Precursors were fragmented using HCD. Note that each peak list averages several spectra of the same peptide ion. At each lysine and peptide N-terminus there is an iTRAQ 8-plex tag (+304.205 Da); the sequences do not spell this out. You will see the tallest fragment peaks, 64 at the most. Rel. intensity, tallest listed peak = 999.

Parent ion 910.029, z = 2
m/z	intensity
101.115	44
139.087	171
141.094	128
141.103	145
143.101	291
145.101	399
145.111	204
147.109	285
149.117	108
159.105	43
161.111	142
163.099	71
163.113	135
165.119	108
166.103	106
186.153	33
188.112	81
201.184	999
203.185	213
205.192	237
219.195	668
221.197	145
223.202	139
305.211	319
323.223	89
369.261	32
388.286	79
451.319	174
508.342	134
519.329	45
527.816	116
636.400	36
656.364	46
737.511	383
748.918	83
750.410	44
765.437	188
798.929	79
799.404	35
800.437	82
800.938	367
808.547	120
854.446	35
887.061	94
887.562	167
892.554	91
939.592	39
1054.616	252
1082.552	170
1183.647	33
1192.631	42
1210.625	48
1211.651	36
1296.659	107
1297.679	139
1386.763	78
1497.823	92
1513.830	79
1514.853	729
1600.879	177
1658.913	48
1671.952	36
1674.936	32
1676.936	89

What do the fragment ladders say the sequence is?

Charge 2+ and m/z 910.029 put the neutral mass of the precursor at 1818.043 Da.

The y series goes from the C-terminus, and its starting value is water plus a proton (19.018):
y1 451.319: +432.301 = K(+304.21)
y2 508.342: +57.023 = G
y3 636.400: +128.058 = Q
y4 765.437: +129.037 = E
y 1082.552: +317.115 = a gap that could be M + W
From the last y ion up to MH+: 736.50 = K(+304.21) with the terminal +304.21

From the N-terminus, the b series, with one proton (1.007) as its origin:
b1 737.511: +736.504 = K(+304.21) with the terminal +304.21
b2 808.547: +71.036 = A
b3 939.592: +131.045 = M
b4 1054.616: +115.024 = D
b5 1183.647: +129.031 = E
From: last b ion; to: whole peptide (MH+ - H2O); difference: 617.39 = an unread stretch

For the matched peptide, KAMDEQGK, the calculated mass is 1818.044 Da.

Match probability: 99%
Matched peaks: 305.211 [whole tag] | 451.319 [y1] | 508.342 [y2] | 527.816 [b4^2+] | 636.400 [y3] | 656.364 [b6^2+] | 737.511 [b1] | 765.437 [y4] | 808.547 [b2] | 939.592 [b3] | 1054.616 [b4] | 1082.552 [y7] | 1183.647 [b5]